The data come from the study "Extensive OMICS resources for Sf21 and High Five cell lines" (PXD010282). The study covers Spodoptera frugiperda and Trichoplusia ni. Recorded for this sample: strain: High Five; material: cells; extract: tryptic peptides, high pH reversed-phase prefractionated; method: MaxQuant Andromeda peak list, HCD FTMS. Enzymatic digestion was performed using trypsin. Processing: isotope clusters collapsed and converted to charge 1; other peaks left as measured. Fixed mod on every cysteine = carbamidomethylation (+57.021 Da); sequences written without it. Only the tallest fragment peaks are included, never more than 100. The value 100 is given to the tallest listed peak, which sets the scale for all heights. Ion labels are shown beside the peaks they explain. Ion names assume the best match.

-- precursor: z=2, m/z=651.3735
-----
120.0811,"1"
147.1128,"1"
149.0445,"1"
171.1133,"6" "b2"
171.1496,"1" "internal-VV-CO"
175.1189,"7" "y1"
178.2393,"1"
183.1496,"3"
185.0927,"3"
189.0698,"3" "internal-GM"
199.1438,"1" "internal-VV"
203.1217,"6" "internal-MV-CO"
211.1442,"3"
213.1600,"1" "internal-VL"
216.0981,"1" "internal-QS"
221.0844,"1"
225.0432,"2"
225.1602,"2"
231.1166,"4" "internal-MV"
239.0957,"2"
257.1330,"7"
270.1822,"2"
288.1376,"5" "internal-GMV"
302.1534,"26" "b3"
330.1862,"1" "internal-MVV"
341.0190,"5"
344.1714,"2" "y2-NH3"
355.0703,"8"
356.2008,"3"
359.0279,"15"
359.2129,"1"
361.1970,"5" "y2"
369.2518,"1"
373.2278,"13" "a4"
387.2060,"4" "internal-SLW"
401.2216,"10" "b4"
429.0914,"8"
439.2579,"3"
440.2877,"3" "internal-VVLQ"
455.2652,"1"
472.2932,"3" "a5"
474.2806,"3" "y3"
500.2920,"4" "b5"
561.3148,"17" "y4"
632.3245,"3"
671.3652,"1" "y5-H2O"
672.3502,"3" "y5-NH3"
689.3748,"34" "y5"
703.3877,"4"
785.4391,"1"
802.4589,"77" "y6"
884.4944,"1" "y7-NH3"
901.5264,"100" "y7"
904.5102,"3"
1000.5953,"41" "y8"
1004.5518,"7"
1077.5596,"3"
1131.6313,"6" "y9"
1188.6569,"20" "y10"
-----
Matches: {"LGMVVLQSLWR": "99%"}
Modifications: none; Matched intensity: 81%; Backbone bonds with an ion: 10 of 10; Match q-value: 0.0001; Source protein: Eukaryotic translation initiation factor 3 subunit M (LOC113508254, A0A7E5X1G5); Location: 100-110; Observed mass: 1300.732 Da